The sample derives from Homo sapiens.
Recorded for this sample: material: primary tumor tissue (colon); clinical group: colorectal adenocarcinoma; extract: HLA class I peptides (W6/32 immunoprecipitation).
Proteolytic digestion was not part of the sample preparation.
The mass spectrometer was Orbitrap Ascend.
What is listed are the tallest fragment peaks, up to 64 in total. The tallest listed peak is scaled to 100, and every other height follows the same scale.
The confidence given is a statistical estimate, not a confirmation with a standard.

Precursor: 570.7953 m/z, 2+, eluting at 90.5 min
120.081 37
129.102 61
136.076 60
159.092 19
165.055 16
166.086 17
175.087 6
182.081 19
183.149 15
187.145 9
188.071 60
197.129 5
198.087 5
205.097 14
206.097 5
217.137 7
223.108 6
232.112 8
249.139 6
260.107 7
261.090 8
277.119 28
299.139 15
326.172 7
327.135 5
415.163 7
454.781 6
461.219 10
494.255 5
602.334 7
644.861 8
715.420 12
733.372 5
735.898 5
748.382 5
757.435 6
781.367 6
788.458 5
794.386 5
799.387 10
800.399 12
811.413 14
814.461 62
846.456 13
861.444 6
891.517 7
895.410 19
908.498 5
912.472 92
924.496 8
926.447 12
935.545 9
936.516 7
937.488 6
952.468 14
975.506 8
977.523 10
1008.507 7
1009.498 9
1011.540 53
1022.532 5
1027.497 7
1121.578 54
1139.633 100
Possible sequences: {"ITKMQIMEF": "near certain, 99%"}
PTMs: none | Theoretical neutral mass: 1139.5719 Da | Matched intensity: 14% | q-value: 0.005 | Source protein: Necdin (NDN, Q99608) | Protein's organism: Homo sapiens | Observed mass: 1139.576 Da | Order not shown by the fragments: K3-Q5
Annotation: y1 = 166.086; y7 = 926.447; y8 = 1027.497; b5 = 602.334; b6 = 715.420; b7 = 846.456; b8 = 975.506; y2-H2O = 277.119; b2-H2O = 197.129; a2 = 187.145; imm. F = 120.081